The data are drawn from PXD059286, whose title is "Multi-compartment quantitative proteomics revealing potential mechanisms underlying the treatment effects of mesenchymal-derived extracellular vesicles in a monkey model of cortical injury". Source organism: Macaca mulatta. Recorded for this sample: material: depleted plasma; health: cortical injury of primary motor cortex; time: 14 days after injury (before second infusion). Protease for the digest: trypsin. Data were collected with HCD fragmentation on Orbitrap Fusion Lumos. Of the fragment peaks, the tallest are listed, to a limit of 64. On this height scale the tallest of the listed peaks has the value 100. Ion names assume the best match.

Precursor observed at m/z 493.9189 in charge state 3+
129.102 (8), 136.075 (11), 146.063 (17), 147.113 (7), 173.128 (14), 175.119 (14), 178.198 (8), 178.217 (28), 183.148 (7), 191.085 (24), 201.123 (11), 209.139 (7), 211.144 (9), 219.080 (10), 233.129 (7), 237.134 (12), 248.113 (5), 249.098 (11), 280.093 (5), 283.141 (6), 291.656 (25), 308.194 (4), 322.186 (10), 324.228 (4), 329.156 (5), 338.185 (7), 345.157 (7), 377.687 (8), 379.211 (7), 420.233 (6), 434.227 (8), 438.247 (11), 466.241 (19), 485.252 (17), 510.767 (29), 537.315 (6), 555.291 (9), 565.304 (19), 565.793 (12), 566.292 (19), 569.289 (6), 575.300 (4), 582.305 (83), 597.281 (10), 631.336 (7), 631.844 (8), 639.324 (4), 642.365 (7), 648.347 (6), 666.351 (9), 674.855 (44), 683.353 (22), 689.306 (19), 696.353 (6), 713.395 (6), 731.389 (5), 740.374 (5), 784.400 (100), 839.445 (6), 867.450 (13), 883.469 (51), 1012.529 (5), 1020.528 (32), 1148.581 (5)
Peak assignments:
m/z 175.119: y1+ +R
m/z 322.186: y2+ +F
m/z 485.252: y3+ +Y
m/z 582.305: y4+ +P
m/z 291.656: y4++
m/z 683.353: y5+ +T
m/z 784.400: y6+ +T
m/z 883.469: y7+ +V
m/z 1020.528: y8+ +H
m/z 510.767: y8++
m/z 1148.581: y9+ +Q
m/z 631.336: y10++ +L
m/z 674.855: y11++ +S
m/z 219.080: b2+ +MS
m/z 597.281: b5+ +LQH
m/z 696.353: b6+ +V
m/z 283.141: y4-NH3++
m/z 565.793: y9-H2O++
m/z 191.085: a2+
m/z 569.289: a5+
m/z 740.374: precursor++
m/z 173.128: int(SL-CO)
m/z 201.123: int(SL)
m/z 209.139: int(HV-CO)
m/z 237.134: int(HV)
m/z 338.185: int(HVT)
m/z 379.211: int(LQH)
m/z 466.241: int(SLQH)
m/z 136.075: imm. Y
Best match: MSLQHVTTPYFR
Est. probability: 99%
Other contenders: none in contention
Mods: none
Elemental formula: C67H102N18O18S
Monoisotopic mass: 1478.7340 Da
Mass error: +0.6 ppm
Residues the ladder does not order: none